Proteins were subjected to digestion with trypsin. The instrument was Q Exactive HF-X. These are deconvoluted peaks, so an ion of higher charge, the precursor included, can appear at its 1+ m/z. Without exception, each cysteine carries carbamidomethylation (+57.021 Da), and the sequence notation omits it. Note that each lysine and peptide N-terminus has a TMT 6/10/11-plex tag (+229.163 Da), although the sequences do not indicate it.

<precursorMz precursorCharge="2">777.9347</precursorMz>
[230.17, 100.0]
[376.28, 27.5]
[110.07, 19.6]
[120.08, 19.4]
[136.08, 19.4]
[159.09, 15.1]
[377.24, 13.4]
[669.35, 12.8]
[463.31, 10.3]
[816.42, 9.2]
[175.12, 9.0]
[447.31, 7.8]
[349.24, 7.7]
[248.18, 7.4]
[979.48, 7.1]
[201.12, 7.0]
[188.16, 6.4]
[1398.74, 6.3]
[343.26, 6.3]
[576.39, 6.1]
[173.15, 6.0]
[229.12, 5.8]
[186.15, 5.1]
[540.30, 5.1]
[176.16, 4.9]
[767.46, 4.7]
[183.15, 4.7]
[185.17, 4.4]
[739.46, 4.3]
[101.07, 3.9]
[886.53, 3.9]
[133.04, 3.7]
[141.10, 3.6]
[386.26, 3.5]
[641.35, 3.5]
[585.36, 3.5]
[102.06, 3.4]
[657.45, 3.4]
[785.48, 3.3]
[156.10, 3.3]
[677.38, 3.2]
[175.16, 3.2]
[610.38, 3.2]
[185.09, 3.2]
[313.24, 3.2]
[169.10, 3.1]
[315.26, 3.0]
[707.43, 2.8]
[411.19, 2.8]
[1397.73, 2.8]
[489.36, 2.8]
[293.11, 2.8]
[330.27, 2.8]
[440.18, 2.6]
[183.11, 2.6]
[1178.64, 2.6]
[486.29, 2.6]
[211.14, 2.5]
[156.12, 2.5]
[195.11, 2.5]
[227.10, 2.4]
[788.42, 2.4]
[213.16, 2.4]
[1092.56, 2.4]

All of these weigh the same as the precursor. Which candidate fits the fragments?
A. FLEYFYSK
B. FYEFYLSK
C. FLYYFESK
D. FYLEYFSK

B - FYEFYLSK.

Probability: 99%
What each peak is: 102.06 E immonium | 120.08 F immonium | 136.08 Y immonium | 230.17 intact tag | 349.24 a1 | 376.28 y1 | 377.24 b1 | 440.18 YEF internal | 463.31 y2 | 540.30 b2 | 576.39 y3 | 641.35 a3 | 669.35 b3 | 739.46 y4 | 788.42 a4 | 816.42 b4 | 886.53 y5 | 979.48 b5 | 1092.56 b6 | 1178.64 y7